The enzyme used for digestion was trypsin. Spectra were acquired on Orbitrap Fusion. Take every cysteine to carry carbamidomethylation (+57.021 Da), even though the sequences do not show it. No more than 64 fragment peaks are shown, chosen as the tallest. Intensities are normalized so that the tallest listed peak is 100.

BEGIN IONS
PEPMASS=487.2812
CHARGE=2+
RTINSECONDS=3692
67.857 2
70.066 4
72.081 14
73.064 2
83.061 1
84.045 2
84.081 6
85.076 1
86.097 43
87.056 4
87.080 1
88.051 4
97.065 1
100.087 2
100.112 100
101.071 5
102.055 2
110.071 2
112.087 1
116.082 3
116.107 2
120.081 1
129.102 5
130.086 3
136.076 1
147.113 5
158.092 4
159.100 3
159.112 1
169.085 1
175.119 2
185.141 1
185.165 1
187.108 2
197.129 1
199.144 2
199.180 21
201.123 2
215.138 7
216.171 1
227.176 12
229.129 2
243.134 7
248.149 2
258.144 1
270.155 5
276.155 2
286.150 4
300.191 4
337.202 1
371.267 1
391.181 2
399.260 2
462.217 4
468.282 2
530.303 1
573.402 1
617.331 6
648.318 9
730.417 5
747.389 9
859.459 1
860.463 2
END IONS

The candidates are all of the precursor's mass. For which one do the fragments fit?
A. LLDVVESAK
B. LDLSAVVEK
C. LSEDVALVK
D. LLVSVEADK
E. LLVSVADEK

E: LLVSVADEK.

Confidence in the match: very strong, 99%
Labelled peaks: 147.113 -> y1 | 276.155 -> y2 | 391.181 -> y3 | 462.217 -> y4 | 648.318 -> y6 | 747.389 -> y7 | 860.463 -> y8 | 227.176 -> b2 | 129.102 -> y1-H2O | 130.086 -> y1-NH3 | 258.144 -> y2-H2O | 199.180 -> a2 | 300.191 -> internal-LVS | 399.260 -> internal-LVSV | 72.081 -> imm. V | 84.045 -> imm. E-H2O | 84.081 -> imm. K-NH3 | 86.097 -> imm. L/I | 102.055 -> imm. E